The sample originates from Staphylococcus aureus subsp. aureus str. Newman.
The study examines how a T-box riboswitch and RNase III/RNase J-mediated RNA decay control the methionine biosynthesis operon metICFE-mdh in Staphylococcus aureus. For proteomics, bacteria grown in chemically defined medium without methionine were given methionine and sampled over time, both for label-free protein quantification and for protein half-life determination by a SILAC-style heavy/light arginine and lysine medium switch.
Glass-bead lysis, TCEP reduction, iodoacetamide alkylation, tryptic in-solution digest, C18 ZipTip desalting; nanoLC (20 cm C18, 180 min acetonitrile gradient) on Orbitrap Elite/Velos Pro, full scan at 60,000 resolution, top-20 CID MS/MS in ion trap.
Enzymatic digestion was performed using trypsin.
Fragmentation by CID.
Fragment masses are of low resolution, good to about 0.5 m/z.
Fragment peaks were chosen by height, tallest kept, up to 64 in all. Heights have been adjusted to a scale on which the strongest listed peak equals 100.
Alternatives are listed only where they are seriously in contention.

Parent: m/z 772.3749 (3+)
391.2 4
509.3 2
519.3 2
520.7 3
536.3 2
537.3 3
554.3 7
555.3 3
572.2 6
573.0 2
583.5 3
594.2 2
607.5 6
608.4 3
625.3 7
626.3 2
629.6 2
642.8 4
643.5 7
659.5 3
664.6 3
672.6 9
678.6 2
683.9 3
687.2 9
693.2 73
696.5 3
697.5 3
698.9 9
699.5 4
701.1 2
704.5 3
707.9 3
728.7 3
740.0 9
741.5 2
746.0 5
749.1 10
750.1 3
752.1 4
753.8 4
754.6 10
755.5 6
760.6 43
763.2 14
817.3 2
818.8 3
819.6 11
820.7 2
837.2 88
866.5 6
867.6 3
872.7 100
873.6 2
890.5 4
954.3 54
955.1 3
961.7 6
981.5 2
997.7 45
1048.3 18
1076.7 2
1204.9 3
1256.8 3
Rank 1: GYTSYAPQYEGHAAPPDEILK(+8.01) - secure
Modifications: a heavy SILAC label on K21
Molecular formula: C99[13C]6H151N23[15N]2O34
Calculated mass: 2314.0997 Da
Precursor mass error: +1.4 ppm
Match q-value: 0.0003
Neutral mass: 2314.103 Da
Residues whose order the peaks leave open: G1-Y2, P7-H12, P15-K21
Interpreted peaks:
391.2	b(4)-H2O
554.3	b(5)-H2O
555.3	b(5)-H2O M+1
572.2	b(5)
573.0	b(5) M+1
740.0	b(14)-H2O^2
749.1	b(14)^2
819.6	y(7)
820.7	y(7) M+1
837.2	y(15)^2
872.7	y(16)^2
890.5	y(8)
954.3	y(17)^2
961.7	y(9)
997.7	y(18)^2
1048.3	y(19)^2